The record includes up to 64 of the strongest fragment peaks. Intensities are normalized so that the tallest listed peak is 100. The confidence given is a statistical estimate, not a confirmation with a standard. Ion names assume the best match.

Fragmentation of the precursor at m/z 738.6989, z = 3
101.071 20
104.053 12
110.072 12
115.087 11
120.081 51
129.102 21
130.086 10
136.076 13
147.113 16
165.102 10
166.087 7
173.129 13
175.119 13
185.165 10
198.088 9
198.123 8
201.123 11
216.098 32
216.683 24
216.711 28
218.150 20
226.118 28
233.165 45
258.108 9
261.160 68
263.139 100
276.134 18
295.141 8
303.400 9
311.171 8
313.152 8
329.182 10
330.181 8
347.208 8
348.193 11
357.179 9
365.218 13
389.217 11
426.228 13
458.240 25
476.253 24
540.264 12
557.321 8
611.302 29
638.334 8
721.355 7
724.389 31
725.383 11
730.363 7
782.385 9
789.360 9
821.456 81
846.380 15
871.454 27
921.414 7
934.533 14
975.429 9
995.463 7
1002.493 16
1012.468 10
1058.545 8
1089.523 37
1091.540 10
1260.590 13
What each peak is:
* 175.119 = y1+ +R
* 540.264 = y4+ +NHN
* 611.302 = y5+ +A
* 724.389 = y6+ +L
* 871.454 = y7+ +F
* 1002.493 = y8+ +M
* 1089.523 = y9+ +S
* 226.118 = b2+ +PQ
* 313.152 = b3+ +S
* 1012.468 = b9+
* 295.141 = b3-H2O+
* 198.123 = a2+
* 311.171 = int(QSI-H2O)
* 329.182 = int(QSI)
* 101.071 = immonium Q
* 104.053 = immonium M
* 110.072 = immonium H
* 120.081 = immonium F
Shortlist:
1. PQSIQESQNLSMFLANHNR	99%
Mods: none
Error: +4.6 ppm
Share of listed intensity explained: 29%
Bonds covered: 10 of 18
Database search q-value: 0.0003
Protein match: Cytoplasmic FMR1-interacting protein 2 (CYFIP2, Q96F07)
Residues: 201-219
Order not shown by the fragments: P1-Q2, I4-N9, N16-N18

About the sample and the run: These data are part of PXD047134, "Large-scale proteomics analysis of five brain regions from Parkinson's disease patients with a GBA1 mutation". The material is from Homo sapiens. Recorded for this sample: material: brain tissue; clinical group: idiopathic Parkinson's disease. Digest: trypsin. For these measurements the instrument was Q Exactive HF and fragmentation was done by HCD.